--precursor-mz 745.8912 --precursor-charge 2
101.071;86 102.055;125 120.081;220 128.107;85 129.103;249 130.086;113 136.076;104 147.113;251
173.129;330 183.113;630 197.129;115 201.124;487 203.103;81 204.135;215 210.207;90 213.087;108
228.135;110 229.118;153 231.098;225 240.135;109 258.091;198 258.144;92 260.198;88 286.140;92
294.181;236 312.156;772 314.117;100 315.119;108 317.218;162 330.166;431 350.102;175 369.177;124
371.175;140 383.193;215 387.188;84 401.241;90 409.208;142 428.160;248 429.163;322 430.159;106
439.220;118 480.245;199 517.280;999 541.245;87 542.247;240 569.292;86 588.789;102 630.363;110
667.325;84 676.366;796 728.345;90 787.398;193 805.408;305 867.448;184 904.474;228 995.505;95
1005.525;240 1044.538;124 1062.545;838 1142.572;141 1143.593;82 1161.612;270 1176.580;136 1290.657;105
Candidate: VTEVGTVEPVADFK - 0.99
Calculated monoisotopic mass: 1489.7664 Da
Explained intensity: 63%
Bond coverage: 11 of 13
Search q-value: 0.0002
Residues the ladder does not order: V1-T2, P9-V10
Explained peaks:
- y1, 147.113
- y2, 294.181
- y3, 409.208
- y4, 480.245
- y6, 676.366
- y7, 805.408
- y8, 904.474
- y9, 1005.525
- y10, 1062.545
- y11, 1161.612
- y12, 1290.657
- b2, 201.124
- b3, 330.166
- y1-H2O, 129.103
- y1-NH3, 130.086
- y7-H2O, 787.398
- y10-H2O, 1044.538
- b2-H2O, 183.113
- b3-H2O, 312.156
- b6-H2O, 569.292
- a2, 173.129
- int PV, 197.129
- int TE-CO, 203.103
- int TE-H2O, 213.087
- int EV, 229.118
- int TE, 231.098
- int VGT-H2O, 240.135
- int VGT, 258.144
- int EVG, 286.140
- int PVAD, 383.193
- int TEVG, 387.188
- immonium E, 102.055
- immonium F, 120.081
Probably mixed in: SDM[+15.9949]FQTVDLYEK (2+), giving b3 350.102, y3 439.220, y5 667.325, y7 867.448, y8 995.505, y9 1142.572

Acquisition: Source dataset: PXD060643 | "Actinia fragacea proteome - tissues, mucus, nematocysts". Sample from Actinia fragacea. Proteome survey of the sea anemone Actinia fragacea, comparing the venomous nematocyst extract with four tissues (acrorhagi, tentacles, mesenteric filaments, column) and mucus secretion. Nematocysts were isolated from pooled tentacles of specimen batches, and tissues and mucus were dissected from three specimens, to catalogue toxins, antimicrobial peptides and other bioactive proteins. Enzymatic digestion was performed using trypsin. The mass spectrometer used was Q Exactive HF, with HCD as the fragmentation method.